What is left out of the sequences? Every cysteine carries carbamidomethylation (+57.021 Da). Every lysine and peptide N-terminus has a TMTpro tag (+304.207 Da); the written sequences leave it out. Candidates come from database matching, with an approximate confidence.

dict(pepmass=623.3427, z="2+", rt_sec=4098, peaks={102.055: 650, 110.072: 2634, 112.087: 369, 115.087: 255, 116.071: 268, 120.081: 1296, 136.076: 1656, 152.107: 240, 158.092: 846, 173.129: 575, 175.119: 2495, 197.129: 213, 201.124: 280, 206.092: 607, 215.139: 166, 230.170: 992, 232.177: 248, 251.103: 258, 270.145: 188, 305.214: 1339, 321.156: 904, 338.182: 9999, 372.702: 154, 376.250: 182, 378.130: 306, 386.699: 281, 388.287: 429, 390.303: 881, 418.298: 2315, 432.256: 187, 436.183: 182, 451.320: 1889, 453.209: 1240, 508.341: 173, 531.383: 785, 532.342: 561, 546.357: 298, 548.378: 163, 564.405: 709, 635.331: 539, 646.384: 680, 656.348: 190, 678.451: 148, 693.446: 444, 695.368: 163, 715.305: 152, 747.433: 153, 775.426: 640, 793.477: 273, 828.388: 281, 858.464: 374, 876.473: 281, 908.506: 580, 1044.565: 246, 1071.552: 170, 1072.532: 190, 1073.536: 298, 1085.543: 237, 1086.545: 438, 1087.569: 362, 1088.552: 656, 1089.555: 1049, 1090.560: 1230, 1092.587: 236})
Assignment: IIFDDYR 0.99
Elemental formula: C52[13C]7H89N11[15N]2O16
Bond coverage: 6 of 6
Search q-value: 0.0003
Precursor neutral mass: 1244.671 Da
Order not shown by the fragments: none
Marked peaks:
112.087: imm(R-17)
120.081: imm(F)
136.076: imm(Y)
158.092: y1-17
175.119: y1
305.214: cleaved tag
321.156: y2-17
338.182: y2
378.130: internal FDD
390.303: a1
418.298: b1
436.183: y3-17
453.209: y3
531.383: b2
678.451: b3
715.305: y5
793.477: b4
828.388: y6
908.506: b5

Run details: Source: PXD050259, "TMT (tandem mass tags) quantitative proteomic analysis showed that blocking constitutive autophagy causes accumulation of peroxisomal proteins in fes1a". The sample was obtained from Arabidopsis thaliana. Sample conditions: material: seedlings; medium: MS solid medium. Proteins were proteolysed with trypsin. Acquired on Q Exactive HF with HCD.